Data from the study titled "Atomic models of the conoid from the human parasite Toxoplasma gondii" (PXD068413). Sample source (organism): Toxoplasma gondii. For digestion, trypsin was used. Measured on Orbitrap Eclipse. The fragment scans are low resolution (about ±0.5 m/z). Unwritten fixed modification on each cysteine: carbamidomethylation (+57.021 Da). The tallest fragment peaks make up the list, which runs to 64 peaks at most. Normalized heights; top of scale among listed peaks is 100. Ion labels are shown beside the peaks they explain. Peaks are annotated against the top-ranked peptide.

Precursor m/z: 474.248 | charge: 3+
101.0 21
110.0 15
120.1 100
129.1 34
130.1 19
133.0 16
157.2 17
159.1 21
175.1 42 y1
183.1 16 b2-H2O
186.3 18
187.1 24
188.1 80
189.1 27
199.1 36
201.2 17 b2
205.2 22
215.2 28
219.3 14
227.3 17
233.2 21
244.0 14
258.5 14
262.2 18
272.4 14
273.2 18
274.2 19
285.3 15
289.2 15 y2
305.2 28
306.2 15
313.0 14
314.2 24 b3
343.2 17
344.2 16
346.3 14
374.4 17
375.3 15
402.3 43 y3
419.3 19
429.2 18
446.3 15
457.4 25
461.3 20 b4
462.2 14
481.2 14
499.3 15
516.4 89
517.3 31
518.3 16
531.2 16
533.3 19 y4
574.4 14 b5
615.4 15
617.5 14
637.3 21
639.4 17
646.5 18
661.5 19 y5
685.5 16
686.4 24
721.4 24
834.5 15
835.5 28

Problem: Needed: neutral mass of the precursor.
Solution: 1419.722 Da, calculated as (m/z − 1.00728) × 3.

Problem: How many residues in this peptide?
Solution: Its length is 12 residues.

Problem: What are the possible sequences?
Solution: TVLM(+15.99)LADQMLNR
Assignment confidence: 0.99

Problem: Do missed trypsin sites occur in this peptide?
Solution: Zero missed sites.

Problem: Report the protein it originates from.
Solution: Casein kinase I (Q6QNM1), residues 104 to 115.

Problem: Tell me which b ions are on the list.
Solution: b2, b3, b4 and b5.